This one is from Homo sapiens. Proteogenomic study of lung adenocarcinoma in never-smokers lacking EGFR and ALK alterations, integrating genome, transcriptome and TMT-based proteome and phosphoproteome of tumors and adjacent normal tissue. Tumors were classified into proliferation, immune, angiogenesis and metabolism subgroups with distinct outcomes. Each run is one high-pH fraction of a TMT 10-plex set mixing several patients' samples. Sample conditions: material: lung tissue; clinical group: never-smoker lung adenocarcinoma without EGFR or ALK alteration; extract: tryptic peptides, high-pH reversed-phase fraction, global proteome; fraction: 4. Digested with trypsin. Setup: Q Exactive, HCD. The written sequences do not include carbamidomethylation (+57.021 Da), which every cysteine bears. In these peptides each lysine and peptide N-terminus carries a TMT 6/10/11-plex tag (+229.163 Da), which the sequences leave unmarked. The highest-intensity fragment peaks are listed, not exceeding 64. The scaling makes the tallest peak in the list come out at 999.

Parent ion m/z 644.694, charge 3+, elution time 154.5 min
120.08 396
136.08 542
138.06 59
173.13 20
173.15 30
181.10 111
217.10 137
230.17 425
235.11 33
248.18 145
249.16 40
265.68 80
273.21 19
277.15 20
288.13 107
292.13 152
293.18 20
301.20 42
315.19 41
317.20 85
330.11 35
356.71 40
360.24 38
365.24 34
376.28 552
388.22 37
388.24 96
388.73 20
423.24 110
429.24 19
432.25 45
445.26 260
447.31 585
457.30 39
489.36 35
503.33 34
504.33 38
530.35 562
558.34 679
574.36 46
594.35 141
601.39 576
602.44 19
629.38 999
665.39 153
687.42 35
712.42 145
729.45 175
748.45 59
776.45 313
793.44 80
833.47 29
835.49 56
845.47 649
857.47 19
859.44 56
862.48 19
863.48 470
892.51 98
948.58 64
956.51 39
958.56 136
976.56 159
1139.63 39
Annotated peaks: y1 376.28; y2 447.31; y3 594.35; y4 665.39; y5 793.44; y6 956.51; b1 317.20; b2 388.24; b3 445.26; b4 558.34; b5 629.38; b6 776.45; b7 863.48; b8 976.56; b9 1139.63; y5-CH4SO 729.45; y6-CH4SO 892.51; b7-H2O 845.47; b8-H2O 958.56; a2 360.24; a4 530.35; a5 601.39; a6 748.45; a7 835.49; a8 948.58; internal-FS-H2O 217.10; internal-FS 235.11; internal-LY-CO 249.16; internal-LY 277.15; internal-YQ 292.13; imm. F 120.08; imm. Y 136.08; intact tag 230.17
Likeliest peptide: SAGLAFSLYQAM[+15.9949]AK
Probability: 99%
PTMs: oxidation on M12
Formula: C82[13C]8H144N18[15N]2O24S
Intensity explained: 85%
Bonds covered: 13 of 13
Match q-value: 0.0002
Species: Homo sapiens
Precursor neutral mass: 1931.060 Da
Residues whose order the peaks leave open: none